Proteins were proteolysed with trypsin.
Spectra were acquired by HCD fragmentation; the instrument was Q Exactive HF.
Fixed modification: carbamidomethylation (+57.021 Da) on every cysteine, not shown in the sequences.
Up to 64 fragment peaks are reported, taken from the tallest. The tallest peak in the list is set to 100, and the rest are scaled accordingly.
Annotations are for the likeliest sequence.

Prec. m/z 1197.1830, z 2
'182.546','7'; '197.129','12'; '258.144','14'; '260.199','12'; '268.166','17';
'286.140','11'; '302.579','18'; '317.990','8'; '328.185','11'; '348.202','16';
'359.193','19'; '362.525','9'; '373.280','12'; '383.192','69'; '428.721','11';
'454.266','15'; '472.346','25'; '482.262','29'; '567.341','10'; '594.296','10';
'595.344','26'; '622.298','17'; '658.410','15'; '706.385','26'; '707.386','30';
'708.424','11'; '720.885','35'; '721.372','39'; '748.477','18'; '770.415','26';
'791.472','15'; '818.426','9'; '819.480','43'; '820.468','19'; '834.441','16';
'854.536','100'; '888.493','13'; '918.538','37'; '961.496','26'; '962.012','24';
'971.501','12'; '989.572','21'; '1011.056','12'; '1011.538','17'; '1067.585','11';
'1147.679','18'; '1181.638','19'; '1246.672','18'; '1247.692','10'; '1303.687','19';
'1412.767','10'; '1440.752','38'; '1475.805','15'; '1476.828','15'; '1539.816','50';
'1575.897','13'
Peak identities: {"197.129": "internal VP", "258.144": "b3", "260.199": "y2", "268.166": "internal PVA", "286.140": "internal VAD", "328.185": "internal DVL", "348.202": "internal PLH", "359.193": "b4", "373.280": "y3", "383.192": "internal PVAD", "472.346": "y4", "482.262": "internal PVADV", "595.344": "internal PVADVL", "658.410": "y6", "706.385": "b7", "720.885": "b14++", "770.415": "b15++", "791.472": "a8", "819.480": "b8", "854.536": "y8", "918.538": "b9", "961.496": "b19++", "989.572": "b10", "1011.056": "b20++", "1067.585": "b21++", "1147.679": "y11", "1246.672": "b12", "1303.687": "b13", "1412.767": "a14", "1440.752": "b14", "1475.805": "y14", "1539.816": "b15"}
Hits:
1) SGLTPLHLVAQEGHVPVADVLIK	0.99
Modifications: none | Elemental formula: C109H181N29O31 | Error: +1.5 ppm | Explained intensity: 69% | Residues the ladder does not order: S1-L3, P5-H7, Q11-E12, P16-V17, A18-D19, I22-K23